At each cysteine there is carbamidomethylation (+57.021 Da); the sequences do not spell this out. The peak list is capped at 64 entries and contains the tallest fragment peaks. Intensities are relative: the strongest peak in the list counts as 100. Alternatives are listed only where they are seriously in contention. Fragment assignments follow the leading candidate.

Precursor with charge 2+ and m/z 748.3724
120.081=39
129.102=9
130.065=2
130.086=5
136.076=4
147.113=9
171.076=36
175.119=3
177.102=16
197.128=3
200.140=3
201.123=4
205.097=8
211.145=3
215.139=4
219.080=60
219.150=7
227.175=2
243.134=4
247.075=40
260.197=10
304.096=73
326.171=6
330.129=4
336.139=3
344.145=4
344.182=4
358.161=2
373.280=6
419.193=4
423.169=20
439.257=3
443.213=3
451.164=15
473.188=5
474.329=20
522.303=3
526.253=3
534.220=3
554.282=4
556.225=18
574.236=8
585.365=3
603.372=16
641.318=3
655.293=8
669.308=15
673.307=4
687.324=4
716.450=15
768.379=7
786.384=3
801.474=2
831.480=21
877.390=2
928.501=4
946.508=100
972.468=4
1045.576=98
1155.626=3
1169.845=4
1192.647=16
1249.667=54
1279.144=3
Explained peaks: 147.11 [y1], 260.20 [y2], 373.28 [y3], 474.33 [y4], 603.37 [y5], 716.45 [y6], 831.48 [y7], 946.51 [y8], 1045.58 [y9], 1192.65 [y10], 1249.67 [y11], 247.08 [b2], 304.10 [b3], 451.16 [b4], 129.10 [y1-H2O], 130.09 [y1-NH3], 585.37 [y5-H2O], 928.50 [y8-H2O], 219.08 [a2], 423.17 [a4], 177.10 [int(GF-CO)], 197.13 [int(TI-H2O)], 205.10 [int(GF)], 215.14 [int(TI)], 227.18 [int(IL)], 243.13 [int(IE)], 326.17 [int(IET-H2O)], 330.13 [int(VDD)], 336.14 [int(MGF)], 344.15 [int(DDI)], 344.18 [int(IET)], 358.16 [int(DIE)], 419.19 [int(GFVD)], 443.21 [int(VDDI)], 473.19 [int(DDIE)], 120.08 [imm. F]
Peptide matches:
* DMGFVDDIETILK	firm
Formula: C66H106N14O23S
Theoretical neutral mass: 1494.7276 Da
Bonds covered: 11 of 12
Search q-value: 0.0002
Observed mass: 1494.730 Da
Cleavage: one end was not made by the enzyme

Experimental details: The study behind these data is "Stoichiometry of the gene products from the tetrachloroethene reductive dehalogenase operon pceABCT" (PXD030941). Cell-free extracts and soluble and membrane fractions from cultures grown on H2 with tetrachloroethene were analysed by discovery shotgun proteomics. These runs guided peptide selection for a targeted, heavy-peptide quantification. Peptides were generated by digestion with trypsin. Instrument for these spectra: Orbitrap Exploris 480.